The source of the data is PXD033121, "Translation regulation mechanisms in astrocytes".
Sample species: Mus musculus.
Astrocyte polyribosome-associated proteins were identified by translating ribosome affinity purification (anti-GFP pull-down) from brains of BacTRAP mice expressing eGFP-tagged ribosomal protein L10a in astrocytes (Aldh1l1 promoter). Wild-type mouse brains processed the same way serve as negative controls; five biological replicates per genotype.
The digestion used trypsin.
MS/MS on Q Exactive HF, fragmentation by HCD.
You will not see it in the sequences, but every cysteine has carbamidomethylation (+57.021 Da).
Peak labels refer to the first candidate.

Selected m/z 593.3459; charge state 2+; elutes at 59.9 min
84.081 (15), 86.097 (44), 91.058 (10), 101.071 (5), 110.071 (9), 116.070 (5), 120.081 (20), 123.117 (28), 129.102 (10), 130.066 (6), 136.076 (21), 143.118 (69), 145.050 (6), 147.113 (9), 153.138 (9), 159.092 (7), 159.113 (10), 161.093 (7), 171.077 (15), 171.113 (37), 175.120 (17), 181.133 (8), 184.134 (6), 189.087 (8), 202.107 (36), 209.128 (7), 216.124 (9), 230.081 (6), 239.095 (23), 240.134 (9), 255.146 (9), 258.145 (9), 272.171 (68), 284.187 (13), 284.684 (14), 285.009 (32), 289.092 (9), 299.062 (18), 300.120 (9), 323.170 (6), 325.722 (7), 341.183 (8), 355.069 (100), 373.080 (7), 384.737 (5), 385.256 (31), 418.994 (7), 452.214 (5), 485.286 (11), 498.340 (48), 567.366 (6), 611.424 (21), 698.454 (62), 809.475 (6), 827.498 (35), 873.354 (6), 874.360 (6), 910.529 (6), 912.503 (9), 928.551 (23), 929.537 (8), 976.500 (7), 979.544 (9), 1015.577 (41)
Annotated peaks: none made
Peptide matches: none found
Measured neutral mass: 1184.677 Da